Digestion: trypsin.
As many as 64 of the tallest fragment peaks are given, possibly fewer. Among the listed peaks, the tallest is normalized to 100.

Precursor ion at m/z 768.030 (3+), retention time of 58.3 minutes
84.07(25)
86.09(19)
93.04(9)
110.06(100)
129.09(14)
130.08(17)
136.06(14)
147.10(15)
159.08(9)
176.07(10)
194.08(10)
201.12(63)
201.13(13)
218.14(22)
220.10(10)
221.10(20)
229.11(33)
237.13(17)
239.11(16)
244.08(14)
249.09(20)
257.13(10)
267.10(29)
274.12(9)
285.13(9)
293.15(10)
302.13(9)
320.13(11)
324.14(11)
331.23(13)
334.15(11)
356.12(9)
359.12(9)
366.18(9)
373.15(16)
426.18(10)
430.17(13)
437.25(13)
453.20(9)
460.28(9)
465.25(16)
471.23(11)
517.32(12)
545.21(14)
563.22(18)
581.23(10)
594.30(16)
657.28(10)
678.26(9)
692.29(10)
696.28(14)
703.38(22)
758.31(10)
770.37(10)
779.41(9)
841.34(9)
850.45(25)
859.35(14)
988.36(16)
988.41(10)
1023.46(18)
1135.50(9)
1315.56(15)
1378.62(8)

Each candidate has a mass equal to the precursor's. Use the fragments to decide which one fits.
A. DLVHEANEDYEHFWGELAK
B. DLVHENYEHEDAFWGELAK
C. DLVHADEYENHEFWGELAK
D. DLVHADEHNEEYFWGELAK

Candidate A. Matching b and y ions: 10 for A, 8 for B, 7 for C and 7 for D.

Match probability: 99%
Annotation: 331.23 y3, 460.28 y4, 517.32 y5, 703.38 y6, 850.45 y7, 229.11 b2, 465.25 b4, 594.30 b5, 1023.46 b9, 1315.56 b11, 201.13 a2